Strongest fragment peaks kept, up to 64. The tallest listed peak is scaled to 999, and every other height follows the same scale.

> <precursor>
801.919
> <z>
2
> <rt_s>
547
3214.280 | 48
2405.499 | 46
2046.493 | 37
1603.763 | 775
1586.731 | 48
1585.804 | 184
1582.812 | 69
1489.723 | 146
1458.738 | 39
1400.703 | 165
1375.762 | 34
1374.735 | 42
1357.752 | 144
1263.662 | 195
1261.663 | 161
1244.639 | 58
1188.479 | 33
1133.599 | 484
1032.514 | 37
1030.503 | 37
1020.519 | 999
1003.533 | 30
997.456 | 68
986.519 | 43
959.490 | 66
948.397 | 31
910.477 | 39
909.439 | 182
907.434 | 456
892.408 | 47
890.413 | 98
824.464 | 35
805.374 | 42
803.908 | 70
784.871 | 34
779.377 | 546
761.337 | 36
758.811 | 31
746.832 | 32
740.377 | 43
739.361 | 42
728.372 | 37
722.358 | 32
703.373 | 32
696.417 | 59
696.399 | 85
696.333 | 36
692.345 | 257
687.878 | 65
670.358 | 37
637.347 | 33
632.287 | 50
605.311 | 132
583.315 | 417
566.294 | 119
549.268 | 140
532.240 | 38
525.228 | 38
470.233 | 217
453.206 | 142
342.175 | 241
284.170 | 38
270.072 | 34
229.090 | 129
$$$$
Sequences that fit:
  NNLQIIQSSSEIEK (near certain, 99%)
Mods: none; Molecular formula: C67H115N19O26; Calculated mass: 1601.8261 Da; Explained intensity: 57%; Bond coverage: 8 of 13; Organism: Mus musculus; Precursor neutral mass: 1601.823 Da; Order not fixed by the main ion series: S10-K14
Fragment ions: 605.31 -> y5; 692.35 -> y6; 779.38 -> y7; 907.43 -> y8; 1020.52 -> y9; 1133.60 -> y10; 1261.66 -> y11; 1374.74 -> y12; 687.88 -> y12^2; 229.09 -> b2; 342.18 -> b3; 470.23 -> b4; 583.32 -> b5; 696.40 -> b6; 824.46 -> b7; 890.41 -> y8-NH3; 1244.64 -> y11-NH3; 453.21 -> b4-NH3; 566.29 -> b5-NH3

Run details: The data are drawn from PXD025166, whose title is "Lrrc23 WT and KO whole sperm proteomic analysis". Species of origin: Mus musculus. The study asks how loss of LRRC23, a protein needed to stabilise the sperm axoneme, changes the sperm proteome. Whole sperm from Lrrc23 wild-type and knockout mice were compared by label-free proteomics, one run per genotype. Conditions of this sample: material: sperm; genotype: wild type; extract: urea lysate, trypsin digest. enzyme=trypsin. The instrument in this experiment was timsTOF Pro.